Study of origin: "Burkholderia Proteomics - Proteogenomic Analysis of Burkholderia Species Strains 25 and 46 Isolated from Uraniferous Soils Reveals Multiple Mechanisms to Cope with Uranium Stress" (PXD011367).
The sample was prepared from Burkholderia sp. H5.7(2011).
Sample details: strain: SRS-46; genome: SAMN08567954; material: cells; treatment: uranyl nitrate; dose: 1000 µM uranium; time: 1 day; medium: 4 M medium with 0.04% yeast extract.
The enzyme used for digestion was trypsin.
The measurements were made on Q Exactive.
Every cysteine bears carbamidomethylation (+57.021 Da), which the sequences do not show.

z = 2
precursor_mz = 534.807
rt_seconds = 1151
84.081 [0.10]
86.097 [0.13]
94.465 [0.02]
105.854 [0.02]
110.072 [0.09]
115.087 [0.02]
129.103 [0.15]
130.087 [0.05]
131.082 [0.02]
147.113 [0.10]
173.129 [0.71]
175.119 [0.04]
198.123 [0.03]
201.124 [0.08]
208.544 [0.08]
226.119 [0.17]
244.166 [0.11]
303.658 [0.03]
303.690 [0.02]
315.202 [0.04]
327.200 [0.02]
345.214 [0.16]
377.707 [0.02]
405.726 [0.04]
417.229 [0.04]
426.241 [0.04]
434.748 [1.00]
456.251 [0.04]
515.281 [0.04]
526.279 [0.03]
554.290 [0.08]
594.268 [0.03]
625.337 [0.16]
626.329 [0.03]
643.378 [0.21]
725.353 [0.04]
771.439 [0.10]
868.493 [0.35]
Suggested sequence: SIPQKAEAPK
ID confidence: 99%
PTMs: none | Elemental formula: C47H81N13O15 | Theoretical neutral mass: 1067.5975 Da | Matched intensity: 79% | Observed mass: 1067.599 Da | Order not shown by the fragments: S1-I2, A6-E7
Assigned peaks:
y8^2	434.748
a2	173.129
y8	868.493
y6	643.378
internal PQ	226.119
y1-18	129.103
Imm-L/I	86.097
y2	244.166
y1	147.113
Imm-K-17	84.081
y7	771.439
b2	201.124
internal PQKAE	554.290
y1-17	130.087
y3	315.202
y5	515.281
b4	426.241
internal PQ-28	198.123
b7^2	377.707